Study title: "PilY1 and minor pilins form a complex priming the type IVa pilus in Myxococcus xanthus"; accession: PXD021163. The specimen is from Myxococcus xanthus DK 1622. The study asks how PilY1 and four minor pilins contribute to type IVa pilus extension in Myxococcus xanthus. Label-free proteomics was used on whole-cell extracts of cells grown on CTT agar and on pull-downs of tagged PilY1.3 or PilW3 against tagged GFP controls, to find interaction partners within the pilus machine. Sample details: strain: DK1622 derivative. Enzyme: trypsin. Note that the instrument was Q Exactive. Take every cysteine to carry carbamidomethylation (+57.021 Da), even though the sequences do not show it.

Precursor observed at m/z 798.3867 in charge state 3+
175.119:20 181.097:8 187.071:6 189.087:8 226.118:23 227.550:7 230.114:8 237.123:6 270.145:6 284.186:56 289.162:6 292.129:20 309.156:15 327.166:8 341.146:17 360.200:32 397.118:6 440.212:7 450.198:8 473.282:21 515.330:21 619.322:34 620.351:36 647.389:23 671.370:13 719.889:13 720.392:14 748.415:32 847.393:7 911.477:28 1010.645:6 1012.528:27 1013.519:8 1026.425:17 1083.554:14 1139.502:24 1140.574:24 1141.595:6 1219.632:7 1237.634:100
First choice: TSVGASNFTYQPGATYQFIANR
Conf.: confident, 99%
Molecular formula: C107H157N29O34; Error: -2.7 ppm; Backbone bonds with an ion: 12 of 21; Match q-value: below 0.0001; Protein's organism: Myxococcus xanthus; Order taken from the database: T1-S2, V3-Q11
Assigned peaks: y1+ 175.119, y2+ 289.162, y3+ 360.200, y4+ 473.282, y5+ 620.351, y6+ 748.415, y7+ 911.477, y8+ 1012.528, y9+ 1083.554, y10+ 1140.574, y11+ 1237.634, y11++ 619.322, b2+ 189.087, y11-H2O+ 1219.632, b3-H2O+ 270.145, b4-H2O+ 327.166, b9-H2O+ 847.393, b11-NH3+ 1139.502, internal QP 226.118, internal GAT 230.114, internal YQ 292.129, internal SNFT 450.198